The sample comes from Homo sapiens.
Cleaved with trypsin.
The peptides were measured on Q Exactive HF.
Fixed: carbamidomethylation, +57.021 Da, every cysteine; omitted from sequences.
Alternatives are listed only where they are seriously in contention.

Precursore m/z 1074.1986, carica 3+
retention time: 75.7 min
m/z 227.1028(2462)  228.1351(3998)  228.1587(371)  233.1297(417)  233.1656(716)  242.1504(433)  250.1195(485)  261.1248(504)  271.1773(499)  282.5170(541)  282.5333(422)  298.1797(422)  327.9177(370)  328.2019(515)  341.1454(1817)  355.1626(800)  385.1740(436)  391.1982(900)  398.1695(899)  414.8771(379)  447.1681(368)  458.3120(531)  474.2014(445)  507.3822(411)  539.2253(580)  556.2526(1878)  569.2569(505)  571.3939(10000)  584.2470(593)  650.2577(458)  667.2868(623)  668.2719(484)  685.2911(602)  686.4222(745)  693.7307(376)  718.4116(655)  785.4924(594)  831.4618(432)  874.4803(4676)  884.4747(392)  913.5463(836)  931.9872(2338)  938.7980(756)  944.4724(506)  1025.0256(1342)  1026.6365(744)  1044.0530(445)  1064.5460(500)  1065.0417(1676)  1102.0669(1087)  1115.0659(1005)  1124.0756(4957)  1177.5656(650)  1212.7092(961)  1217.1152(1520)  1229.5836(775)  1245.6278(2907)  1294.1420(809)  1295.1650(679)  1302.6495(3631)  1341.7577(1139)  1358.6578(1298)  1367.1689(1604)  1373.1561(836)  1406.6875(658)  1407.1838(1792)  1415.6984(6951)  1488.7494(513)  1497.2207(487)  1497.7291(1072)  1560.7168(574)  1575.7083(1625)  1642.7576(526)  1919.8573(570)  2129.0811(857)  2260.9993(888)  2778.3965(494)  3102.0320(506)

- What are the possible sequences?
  {"LNYPENGWTPGEDSYREWIQVDLGLLR": "very strong, 99%"}

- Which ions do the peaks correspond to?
  458.3120 y4, 571.3939 y5, 686.4222 y6, 785.4924 y7, 913.5463 y8, 1026.6365 y9, 1212.7092 y10, 1341.7577 y11, 874.4803 y14++, 931.9872 y15++, 1025.0256 y17++, 1124.0756 y19++, 1217.1152 y20++, 1245.6278 y21++, 1302.6495 y22++, 1367.1689 y23++, 1415.6984 y24++, 1497.2207 y25++, 228.1351 b2, 391.1982 b3, 271.1773 y2-NH3, 2129.0811 y18-NH3, 1064.5460 y18-H2O++, 1065.0417 y18-NH3++, 1115.0659 y19-H2O++, 1294.1420 y22-NH3++, 1358.6578 y23-NH3++, 1406.6875 y24-H2O++, 1407.1838 y24-NH3++, 227.1028 int. PE, 233.1297 int. YP-CO, 242.1504 int. IQ, 261.1248 int. YP, 341.1454 int. PEN, 385.1740 int. TPGE, 398.1695 int. PENG, 584.2470 int. PENGW, 685.2911 int. PENGWT, 1497.7291 y25++ isotope

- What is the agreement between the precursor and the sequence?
  Calculated m/z: 1074.1948; error: +3.6 ppm.